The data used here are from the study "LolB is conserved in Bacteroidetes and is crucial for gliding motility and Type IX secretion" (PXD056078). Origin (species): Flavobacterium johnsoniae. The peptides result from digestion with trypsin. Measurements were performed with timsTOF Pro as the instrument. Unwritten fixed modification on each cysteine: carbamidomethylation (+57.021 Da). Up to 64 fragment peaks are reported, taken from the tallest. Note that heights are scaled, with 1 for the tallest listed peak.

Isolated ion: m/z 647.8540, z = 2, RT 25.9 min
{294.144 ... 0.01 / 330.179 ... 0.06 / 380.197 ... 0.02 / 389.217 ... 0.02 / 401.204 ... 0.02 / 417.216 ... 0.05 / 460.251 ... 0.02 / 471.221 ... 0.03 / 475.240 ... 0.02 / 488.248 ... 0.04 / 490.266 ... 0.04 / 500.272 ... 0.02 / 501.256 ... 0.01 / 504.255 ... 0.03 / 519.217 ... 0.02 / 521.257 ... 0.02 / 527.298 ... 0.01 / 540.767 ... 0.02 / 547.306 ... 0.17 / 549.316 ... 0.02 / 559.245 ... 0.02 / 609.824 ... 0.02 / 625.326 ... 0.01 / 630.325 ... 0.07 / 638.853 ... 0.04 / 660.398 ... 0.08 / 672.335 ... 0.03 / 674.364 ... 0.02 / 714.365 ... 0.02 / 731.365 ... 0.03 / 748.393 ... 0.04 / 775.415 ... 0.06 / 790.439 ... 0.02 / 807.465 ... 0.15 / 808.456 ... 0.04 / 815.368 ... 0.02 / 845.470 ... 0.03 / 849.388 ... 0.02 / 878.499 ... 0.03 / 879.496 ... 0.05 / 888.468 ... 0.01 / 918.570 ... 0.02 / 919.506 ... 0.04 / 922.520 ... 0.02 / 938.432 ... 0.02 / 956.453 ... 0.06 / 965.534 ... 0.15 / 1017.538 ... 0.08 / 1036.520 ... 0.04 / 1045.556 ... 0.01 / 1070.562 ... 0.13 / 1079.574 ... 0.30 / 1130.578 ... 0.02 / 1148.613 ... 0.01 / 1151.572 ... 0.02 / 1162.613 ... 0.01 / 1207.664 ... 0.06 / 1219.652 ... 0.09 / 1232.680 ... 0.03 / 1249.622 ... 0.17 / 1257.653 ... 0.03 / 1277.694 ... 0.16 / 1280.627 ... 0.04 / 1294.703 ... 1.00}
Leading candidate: SKNSAFLGTELK
Conf.: likely, 70%
Also possible: SKNSAFLGTEIK (unlikely, 30%)
Precursor neutral mass: 1293.693 Da
Fragment annotation, taking the likeliest candidate:
p+ 1294.70
y10+ 1079.57
y5+ 547.31
y7+ 807.47
y9+ 965.53
y6+ 660.40
b3+ 330.18
y11+ 1207.66
b4+ 417.22
b5+ 488.25
p-H2O++ 638.85
b7+ 748.39
b7-NH3+ 731.37
b5-NH3+ 471.22
y8+ 878.50
a5+ 460.25
b11-H2O+ 1130.58
y7-NH3+ 790.44
a4+ 389.22
internal LGTE 401.20
b9-H2O+ 888.47
b11+ 1148.61